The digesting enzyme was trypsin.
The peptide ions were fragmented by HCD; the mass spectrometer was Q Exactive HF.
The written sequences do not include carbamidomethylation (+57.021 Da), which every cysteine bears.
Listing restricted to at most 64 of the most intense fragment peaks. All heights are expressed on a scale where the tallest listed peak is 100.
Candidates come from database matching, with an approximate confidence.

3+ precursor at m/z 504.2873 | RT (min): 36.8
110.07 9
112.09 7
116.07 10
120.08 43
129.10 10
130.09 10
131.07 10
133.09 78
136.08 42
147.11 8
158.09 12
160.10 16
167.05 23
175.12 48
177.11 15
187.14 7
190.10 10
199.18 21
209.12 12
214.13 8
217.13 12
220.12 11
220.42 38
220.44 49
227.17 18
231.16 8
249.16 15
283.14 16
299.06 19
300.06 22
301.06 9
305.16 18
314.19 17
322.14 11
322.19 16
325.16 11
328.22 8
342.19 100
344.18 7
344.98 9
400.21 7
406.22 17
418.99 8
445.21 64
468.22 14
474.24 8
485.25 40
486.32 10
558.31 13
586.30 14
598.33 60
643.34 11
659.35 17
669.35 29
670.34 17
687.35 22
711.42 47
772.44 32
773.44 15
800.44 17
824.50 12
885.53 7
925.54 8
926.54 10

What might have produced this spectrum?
{"RGQPFTIILYFR": 0.99}

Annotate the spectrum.
y1 175.12
y2 322.19
y3 485.25
y4 598.33
y5 711.42
y6 824.50
y7 925.54
b2 214.13
b3 342.19
b4^2+ 220.12
b5 586.30
b6 687.35
b6^2+ 344.18
b7 800.44
y1-NH3 158.09
y2-NH3 305.16
y3-NH3 468.22
b3-NH3 325.16
b6-H2O 669.35
a3 314.19
a5 558.31
a7 772.44
int(II-CO) 199.18
int(II) 227.17
int(TII) 328.22
immonium R-NH3 112.09
immonium F 120.08
immonium Y 136.08